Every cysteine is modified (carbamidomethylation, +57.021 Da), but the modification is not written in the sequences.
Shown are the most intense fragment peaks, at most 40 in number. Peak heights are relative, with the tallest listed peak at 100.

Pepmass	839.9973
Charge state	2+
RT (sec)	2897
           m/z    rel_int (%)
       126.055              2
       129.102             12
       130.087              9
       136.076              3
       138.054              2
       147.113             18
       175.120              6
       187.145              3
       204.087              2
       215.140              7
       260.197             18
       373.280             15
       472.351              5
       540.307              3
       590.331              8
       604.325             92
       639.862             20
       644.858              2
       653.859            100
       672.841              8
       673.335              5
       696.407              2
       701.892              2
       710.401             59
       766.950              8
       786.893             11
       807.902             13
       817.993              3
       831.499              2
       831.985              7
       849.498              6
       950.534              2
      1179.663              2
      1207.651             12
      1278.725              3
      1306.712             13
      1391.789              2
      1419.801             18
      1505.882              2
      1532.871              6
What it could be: {"TLIVRHETQEVLIK": "99%"}
Mass error: +1.4 ppm | Bonds covered: 7 of 13 | Source protein: Mucin-2 (MUC2, Q02817) | Neutral mass: 1677.980 Da | Residues the ladder does not order: T1-L2, I3-E7, Q9-E10
Fragment assignments:
129.102 y1-18
130.087 y1-17
147.113 y1
187.145 a2
215.140 b2
260.197 y2
373.280 y3
472.351 y4
604.325 b10^2
644.858 b11-18^2
653.859 b11^2
701.892 b12-17^2
710.401 b12^2
766.950 b13^2
849.498 b7
950.534 b8
1207.651 b10
1278.725 a11
1306.712 b11
1419.801 b12
1532.871 b13

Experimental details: Proteins were proteolysed with trypsin.